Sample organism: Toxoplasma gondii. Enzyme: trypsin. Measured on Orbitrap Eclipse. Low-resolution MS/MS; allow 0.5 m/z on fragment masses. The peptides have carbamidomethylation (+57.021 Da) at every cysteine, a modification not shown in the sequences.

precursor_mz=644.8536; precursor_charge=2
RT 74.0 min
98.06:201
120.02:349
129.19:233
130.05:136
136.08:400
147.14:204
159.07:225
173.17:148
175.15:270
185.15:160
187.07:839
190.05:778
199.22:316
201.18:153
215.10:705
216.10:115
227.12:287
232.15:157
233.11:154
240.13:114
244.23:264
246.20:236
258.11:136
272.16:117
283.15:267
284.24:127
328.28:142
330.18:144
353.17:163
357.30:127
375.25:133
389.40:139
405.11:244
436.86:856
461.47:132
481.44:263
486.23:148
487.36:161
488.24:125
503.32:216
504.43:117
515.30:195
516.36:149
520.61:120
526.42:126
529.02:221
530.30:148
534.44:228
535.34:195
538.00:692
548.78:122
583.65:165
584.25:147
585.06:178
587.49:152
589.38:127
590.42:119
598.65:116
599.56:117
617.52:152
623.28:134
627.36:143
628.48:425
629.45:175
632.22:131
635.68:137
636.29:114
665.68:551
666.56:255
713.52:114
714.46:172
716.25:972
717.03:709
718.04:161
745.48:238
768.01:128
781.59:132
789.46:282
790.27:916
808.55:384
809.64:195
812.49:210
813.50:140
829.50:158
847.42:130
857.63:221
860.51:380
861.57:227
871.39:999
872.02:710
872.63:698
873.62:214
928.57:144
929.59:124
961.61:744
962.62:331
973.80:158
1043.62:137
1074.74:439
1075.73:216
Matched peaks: y1-18 at 129.19 | y1 at 147.14 | a2 at 187.07 | b2 at 215.10 | y2 at 246.20 | b3 at 328.28 | y3-18 at 357.30 | y3 at 375.25 | y8^2+ at 481.44 | y4 at 503.32 | y9^2+ at 538.00 | y5 at 632.22 | y6 at 745.48 | y7 at 860.51 | y7 M+1 at 861.57 | y8 at 961.61 | y8 M+1 at 962.62 | b9 at 1043.62 | y9 at 1074.74 | y9 M+1 at 1075.73
Best hit: DVLTDLEKEVK, 99%
Mods: none; Mass error: +0.3 ppm; Bond coverage: 9 of 10; Observed mass: 1287.693 Da; Order taken from the database: D1-V2